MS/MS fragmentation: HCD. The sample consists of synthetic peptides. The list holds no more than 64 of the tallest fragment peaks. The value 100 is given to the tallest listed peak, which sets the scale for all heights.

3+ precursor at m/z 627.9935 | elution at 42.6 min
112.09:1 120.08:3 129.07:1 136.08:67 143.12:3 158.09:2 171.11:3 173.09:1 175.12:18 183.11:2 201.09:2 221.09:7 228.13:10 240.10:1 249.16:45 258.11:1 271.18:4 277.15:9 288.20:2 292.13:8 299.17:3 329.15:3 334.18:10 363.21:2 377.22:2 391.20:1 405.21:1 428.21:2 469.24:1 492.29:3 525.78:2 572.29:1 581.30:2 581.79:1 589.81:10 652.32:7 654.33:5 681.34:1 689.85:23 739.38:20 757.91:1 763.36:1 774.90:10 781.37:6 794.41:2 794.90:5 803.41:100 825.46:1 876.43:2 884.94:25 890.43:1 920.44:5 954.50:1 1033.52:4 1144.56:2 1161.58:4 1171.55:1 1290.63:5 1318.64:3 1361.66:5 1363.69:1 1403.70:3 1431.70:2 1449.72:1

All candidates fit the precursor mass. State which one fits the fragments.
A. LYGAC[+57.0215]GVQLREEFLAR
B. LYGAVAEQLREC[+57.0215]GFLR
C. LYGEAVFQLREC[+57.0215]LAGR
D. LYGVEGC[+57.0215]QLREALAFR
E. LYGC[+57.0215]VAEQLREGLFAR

LYGAVAEQLREC[+57.0215]GFLR, choice B. Matches among the b and y ions: 8 for A, 17 for B, 6 for C, 7 for D and 6 for E.

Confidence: high, 99%
Labelled peaks: 803.41 (y(14)++), 136.08 (imm. Y), 249.16 (a(2)), 884.94 (y(15)++), 689.85 (y(11)++), 739.38 (y(12)++), 175.12 (y(1)), 334.18 (b(3)), 774.90 (y(13)++), 589.81 (y(9)++), 228.13 (internal GAV), 277.15 (b(2)), 292.13 (internal YGA), 221.09 (internal YG), 652.32 (y(5)), 781.37 (y(6)), 654.33 (y(10)++), 1290.63 (y(10)-NH3), 920.44 (y(7)-NH3), 794.90 (y(14)-NH3++), 1361.66 (y(11)-NH3), 1033.52 (y(8)-NH3), 1161.58 (y(9)-NH3), 271.18 (y(2)-NH3), 120.08 (imm. F), 329.15 (internal AEQ), 299.17 (internal GAVA), 171.11 (internal AV), 492.29 (y(4)), 143.12 (internal AV-CO), 288.20 (y(2)), 201.09 (internal AE), 158.09 (y(1)-NH3), 794.41 (y(14)-H2O++), 581.30 (y(9)-NH3++), 525.78 (y(8)++), 428.21 (internal VAEQ), 377.22 (a(4)), 876.43 (y(15)-NH3++), 112.09 (imm. R-NH3), 258.11 (internal EQ), 405.21 (b(4)), 681.34 (y(11)-NH3++), 763.36 (y(6)-H2O), 129.07 (internal GA), 173.09 (internal AE-CO), 469.24 (y(7)++), 391.20 (internal YGAV), 240.10 (internal EQ-H2O)